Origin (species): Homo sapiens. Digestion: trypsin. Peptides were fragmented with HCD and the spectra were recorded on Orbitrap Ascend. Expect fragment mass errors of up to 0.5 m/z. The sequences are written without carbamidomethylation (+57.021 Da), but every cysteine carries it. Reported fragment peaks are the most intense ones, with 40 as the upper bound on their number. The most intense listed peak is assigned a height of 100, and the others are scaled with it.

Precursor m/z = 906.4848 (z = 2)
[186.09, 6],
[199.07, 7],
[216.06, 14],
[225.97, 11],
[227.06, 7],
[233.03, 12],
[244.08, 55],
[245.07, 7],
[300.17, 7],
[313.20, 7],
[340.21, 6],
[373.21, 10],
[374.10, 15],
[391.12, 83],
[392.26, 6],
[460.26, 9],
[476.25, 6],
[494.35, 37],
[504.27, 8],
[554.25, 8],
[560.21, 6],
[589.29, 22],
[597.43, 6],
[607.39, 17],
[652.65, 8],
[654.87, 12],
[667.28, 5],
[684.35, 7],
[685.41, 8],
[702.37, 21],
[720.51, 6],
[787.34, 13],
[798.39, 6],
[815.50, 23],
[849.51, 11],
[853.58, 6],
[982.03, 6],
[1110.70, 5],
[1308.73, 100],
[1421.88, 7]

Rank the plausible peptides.
NEFIPTNFEILPLEK(+8.01) (high, 99%)

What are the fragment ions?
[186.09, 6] unknown,
[199.07, 7] unknown,
[216.06, 14] a2,
[225.97, 11] b2-H2O,
[227.06, 7] unknown,
[233.03, 12] unknown,
[244.08, 55] b2,
[245.07, 7] unknown,
[300.17, 7] unknown,
[313.20, 7] unknown,
[340.21, 6] unknown,
[373.21, 10] b3-H2O,
[374.10, 15] b3-NH3,
[391.12, 83] b3,
[392.26, 6] b3 iso1,
[460.26, 9] unknown,
[476.25, 6] unknown,
[494.35, 37] y4,
[504.27, 8] b4,
[554.25, 8] unknown,
[560.21, 6] unknown,
[589.29, 22] y5-H2O,
[597.43, 6] y10-H2O 2+,
[607.39, 17] y5,
[652.65, 8] unknown,
[654.87, 12] y11 2+,
[667.28, 5] unknown,
[684.35, 7] b6-H2O,
[685.41, 8] b6-NH3,
[702.37, 21] b6,
[720.51, 6] y6,
[787.34, 13] unknown,
[798.39, 6] b7-H2O,
[815.50, 23] unknown,
[849.51, 11] y7,
[853.58, 6] unknown,
[982.03, 6] unknown,
[1110.70, 5] y9,
[1308.73, 100] y11,
[1421.88, 7] y12

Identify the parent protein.
Insulin-degrading enzyme (IDE, P14735), residues 528 to 542.

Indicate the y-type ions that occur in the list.
y4, y5, y6, y7, y9, y11 and y12.